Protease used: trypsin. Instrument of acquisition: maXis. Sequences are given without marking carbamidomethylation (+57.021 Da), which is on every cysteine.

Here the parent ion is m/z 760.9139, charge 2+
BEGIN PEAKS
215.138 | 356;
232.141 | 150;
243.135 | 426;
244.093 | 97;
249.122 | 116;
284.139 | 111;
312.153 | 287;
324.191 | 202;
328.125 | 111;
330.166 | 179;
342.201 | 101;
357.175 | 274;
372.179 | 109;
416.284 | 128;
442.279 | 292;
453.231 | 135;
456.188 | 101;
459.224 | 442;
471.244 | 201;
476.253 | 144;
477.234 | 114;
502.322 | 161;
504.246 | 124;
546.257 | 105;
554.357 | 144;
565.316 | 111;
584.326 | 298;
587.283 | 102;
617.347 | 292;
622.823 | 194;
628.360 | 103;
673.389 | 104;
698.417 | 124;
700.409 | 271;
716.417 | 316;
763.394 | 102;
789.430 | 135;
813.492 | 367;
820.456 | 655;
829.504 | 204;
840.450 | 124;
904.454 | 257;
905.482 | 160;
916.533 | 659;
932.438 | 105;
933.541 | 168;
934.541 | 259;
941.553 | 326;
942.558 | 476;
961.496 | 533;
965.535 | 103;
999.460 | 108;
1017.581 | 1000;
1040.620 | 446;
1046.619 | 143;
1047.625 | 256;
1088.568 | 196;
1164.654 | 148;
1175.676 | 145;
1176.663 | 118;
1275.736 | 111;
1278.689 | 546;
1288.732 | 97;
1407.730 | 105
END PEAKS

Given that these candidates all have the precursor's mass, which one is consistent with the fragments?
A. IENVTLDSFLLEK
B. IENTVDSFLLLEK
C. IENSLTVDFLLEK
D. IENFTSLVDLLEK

Answer: D

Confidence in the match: high
Peak annotations: y9 at 1017.581, y8 at 916.533, y11 at 1278.689, b2 at 243.135, a2 at 215.138, y6 at 716.417, y5 at 617.347, b3 at 357.175, y7 at 829.504, internal DLLE at 471.244, y4 at 502.322, y10 at 1164.654, a4 at 476.253, b4 at 504.246, y6-H2O at 698.417, y12 at 1407.730, b5-H2O at 587.283, internal DLL at 342.201